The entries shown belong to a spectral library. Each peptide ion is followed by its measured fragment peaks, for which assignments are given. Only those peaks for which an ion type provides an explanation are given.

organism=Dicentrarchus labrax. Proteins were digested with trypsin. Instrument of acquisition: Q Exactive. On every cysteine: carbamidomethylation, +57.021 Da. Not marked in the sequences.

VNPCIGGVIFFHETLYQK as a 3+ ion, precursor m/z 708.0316
214.118 [999] "b2"
147.113 [808] "y1"
918.466 [696] "y7"
258.145 [604] "y2-NH3"
1065.539 [508] "y8"
1212.605 [492] "y9"
584.287 [481] "b5"
438.235 [453] "y3"
1325.683 [431] "y10"
769.905 [412] "y13^2"
652.369 [390] "y5"
197.092 [382] "b2-NH3"
663.347 [347] "y10^2"
186.123 [330] "a2"
556.291 [325] "a5"
781.414 [317] "y6"
P(correct): 99%

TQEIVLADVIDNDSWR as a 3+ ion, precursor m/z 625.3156
792.327 [999] "y6"
905.411 [569] "y7"
677.300 [492] "y5"
448.230 [361] "y3"
571.309 [256] "b5"
359.156 [256] "b3"
472.241 [242] "b4"
230.114 [230] "b2"
175.119 [192] "y1"
684.393 [133] "b6"
300.156 [128] "int(LAD)"
870.456 [122] "b8"
185.165 [114] "int(IV-CO)"
775.301 [105] "y6-NH3"
563.257 [104] "y4"
187.108 [91] "int(DV-CO)"
213.160 [90] "int(IV)"
159.092 [76] "Imm-W"
553.297 [74] "b5-H2O"
1119.505 [64] "y9"
888.388 [62] "y7-NH3"
342.202 [62] "int(EIV)"
258.109 [62] "int(QE)"
361.198 [61] "y2"
399.224 [61] "int(VLAD)"
660.273 [60] "y5-NH3"
371.193 [60] "int(QEI)"
1004.479 [59] "y8"
229.119 [56] "int(ID)"
243.134 [55] "int(EI)"
344.171 [54] "y2-NH3"
444.245 [51] "a4"
774.314 [47] "y6-H2O"
215.139 [46] "int(EI-CO)"
158.092 [46] "y1-NH3"
755.431 [45] "b7"
543.314 [42] "a5"
187.071 [41] "int(AD)"
201.123 [39] "int(ID-CO)"
185.129 [39] "int(LA)"
666.383 [38] "b6-H2O"
1190.546 [38] "y10"
286.141 [36] "int(ADV)"
324.192 [34] "int(EIV-H2O)"
230.077 [33] "int(DN)"
431.204 [31] "y3-NH3"
852.445 [30] "b8-H2O"
454.231 [29] "b4-H2O"
887.399 [26] "y7-H2O"
274.119 [25] "int(SW)"
554.286 [24] "b5-NH3"
470.261 [24] "int(QEIV)"
737.419 [24] "b7-H2O"
455.214 [23] "b4-NH3"
212.103 [23] "b2-H2O"
215.103 [23] "int(DV)"
455.286 [22] "int(EIVL)"
246.124 [21] "int(SW-CO)"
157.134 [21] "int(LA-CO)"
342.130 [20] "b3-NH3"
656.397 [19] "a6"
546.231 [19] "y4-NH3"
341.146 [19] "b3-H2O"
213.087 [18] "b2-NH3"
P(correct): 99%